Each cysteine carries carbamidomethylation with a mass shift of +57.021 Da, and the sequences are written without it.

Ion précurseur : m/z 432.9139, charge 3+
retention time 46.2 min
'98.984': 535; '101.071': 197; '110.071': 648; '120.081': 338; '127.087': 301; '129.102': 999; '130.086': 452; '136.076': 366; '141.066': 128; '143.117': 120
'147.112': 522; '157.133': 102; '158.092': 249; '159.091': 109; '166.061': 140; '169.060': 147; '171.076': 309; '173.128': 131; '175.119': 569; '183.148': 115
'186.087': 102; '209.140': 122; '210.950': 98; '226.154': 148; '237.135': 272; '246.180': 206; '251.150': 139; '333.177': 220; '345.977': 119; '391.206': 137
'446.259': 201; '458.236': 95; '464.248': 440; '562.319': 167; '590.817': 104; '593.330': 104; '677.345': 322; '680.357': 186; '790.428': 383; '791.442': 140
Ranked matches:
1. VK[+43.0058]VHLDSTQVK (prob. 0.85)
2. something else (prob. 0.15)
Modifications: carbamylation on K2; Formula: C56H97N17O18; Calculated monoisotopic mass: 1295.7197 Da; Mass error: +0.1 ppm; Explained intensity: 47%; Cleavages seen: 6 of 10; From protein: Cartilage intermediate layer protein 1 (CILP, O75339); Residues: 678-688; Observed mass: 1295.720 Da; Order not fixed by the main ion series: V1-V3, S7-Q9
Peak assignments:
101.07,Imm-Q
110.07,Imm-H
127.09,b2-H2O++
129.10,y1-H2O+
130.09,y1-NH3+
147.11,y1+
246.18,y2+
464.25,y8++
562.32,y5+
590.82,y10-NH3++
677.35,y6+
790.43,y7+

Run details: Species: Homo sapiens. Human articular cartilage from osteoarthritis patients with or without type 2 diabetes was profiled to find protein (and lipid) differences linked to the metabolic osteoarthritis/diabetes phenotype. The proteomic part uses label-free shotgun LC-MS/MS of cartilage digests. Sample conditions: material: cartilage tissue; clinical group: osteoarthritis; extract: tryptic peptide digest. Protease: trypsin. The fragmentation method was HCD, and the measurements were made on Q Exactive.